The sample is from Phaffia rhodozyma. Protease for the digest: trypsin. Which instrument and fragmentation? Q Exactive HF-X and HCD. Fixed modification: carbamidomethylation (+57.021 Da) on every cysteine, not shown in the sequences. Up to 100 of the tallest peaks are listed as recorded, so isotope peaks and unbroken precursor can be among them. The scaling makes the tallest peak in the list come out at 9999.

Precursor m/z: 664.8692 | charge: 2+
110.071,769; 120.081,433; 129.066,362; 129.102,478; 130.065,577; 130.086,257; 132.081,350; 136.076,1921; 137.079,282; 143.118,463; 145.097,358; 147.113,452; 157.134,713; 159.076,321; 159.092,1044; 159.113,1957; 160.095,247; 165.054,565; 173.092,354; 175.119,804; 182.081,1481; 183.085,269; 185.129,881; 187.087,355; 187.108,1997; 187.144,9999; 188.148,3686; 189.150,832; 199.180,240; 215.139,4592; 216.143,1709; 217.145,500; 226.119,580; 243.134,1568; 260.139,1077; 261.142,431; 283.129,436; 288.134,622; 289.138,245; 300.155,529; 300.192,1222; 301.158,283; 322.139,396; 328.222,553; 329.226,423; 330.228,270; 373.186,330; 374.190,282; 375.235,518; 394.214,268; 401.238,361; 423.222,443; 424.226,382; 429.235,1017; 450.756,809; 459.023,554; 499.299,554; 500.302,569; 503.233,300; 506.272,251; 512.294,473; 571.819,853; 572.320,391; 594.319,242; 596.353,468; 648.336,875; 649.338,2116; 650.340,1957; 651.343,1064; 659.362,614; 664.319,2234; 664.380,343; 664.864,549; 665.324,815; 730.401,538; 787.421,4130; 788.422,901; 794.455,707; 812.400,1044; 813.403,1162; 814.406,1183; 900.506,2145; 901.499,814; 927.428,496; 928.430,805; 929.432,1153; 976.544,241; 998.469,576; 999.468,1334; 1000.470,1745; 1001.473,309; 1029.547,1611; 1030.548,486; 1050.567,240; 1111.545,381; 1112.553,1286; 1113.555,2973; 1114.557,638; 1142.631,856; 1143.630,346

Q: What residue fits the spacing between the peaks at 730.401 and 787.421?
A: Taking the difference yields 57.020, in agreement with glycine (G), residue mass 57.021.

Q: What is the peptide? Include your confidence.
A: SVLEIGAFHSIR 0.99

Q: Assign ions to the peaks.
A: 787.421 is y7 | 900.506 is y8 | 187.108 is b2 | 159.113 is a2 | 1029.547 is y9 | 300.192 is b3 | 429.235 is b4 | 788.422 is y7+i | 1142.631 is y10 | 571.819 is y10(2+) | 450.756 is y8(2+) | 175.119 is y1 | 110.071 is immonium H | 659.362 is y5 | 730.401 is y6 | 300.155 is int(EIG) | 375.235 is y3 | 1030.548 is y9+i | 512.294 is y4 | 120.081 is immonium F | 572.320 is y10(2+)+i | 401.238 is a4 | 1143.630 is y10+i | 394.214 is y7(2+) | 506.272 is y9-H2O(2+)

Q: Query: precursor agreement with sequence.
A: m/z calculated: 664.8697. Resulting error: -0.7 ppm.